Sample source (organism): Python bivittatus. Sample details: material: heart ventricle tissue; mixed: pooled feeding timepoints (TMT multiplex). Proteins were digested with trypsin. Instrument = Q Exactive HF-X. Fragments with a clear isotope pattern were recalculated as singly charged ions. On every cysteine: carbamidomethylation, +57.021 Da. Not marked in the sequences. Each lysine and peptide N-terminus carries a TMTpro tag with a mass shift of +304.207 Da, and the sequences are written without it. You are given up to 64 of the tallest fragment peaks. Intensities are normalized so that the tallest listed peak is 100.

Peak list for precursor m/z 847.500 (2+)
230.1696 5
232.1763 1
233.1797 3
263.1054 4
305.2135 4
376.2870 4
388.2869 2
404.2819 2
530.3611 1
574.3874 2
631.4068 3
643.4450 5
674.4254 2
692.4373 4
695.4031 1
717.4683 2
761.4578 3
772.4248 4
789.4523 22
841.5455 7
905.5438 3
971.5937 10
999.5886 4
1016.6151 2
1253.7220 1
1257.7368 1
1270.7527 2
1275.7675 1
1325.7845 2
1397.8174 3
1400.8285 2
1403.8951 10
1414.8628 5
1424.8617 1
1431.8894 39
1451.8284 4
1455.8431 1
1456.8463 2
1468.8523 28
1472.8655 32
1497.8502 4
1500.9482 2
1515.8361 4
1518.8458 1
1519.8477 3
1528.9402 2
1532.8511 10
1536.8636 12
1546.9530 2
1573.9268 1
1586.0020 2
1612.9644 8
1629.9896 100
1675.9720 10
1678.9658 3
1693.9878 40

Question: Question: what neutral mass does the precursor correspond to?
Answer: Computed: 1692.985 Da. Method: (m/z − 1.00728) × 2.

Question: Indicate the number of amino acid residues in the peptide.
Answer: It has 9 residues.

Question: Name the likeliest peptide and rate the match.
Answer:
* VNRDPIKPM(ox) - 0.90
* VNRDPIKP(ox)M - 0.10

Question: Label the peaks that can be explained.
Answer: 263.1054 y2, 305.2135 intact tag, 376.2870 a1, 404.2819 b1, 631.4068 y3-CH4SO, 643.4450 int PIK, 674.4254 b3, 695.4031 y3, 761.4578 a4, 772.4248 b4-NH3, 789.4523 b4, 841.5455 y5-CH4SO, 905.5438 y5, 971.5937 a6, 999.5886 b6, 1403.8951 a7, 1414.8628 b7-NH3, 1431.8894 b7, 1500.9482 a8, 1528.9402 b8, 1693.9878 prec

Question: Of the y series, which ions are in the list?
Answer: y2, y3 and y5.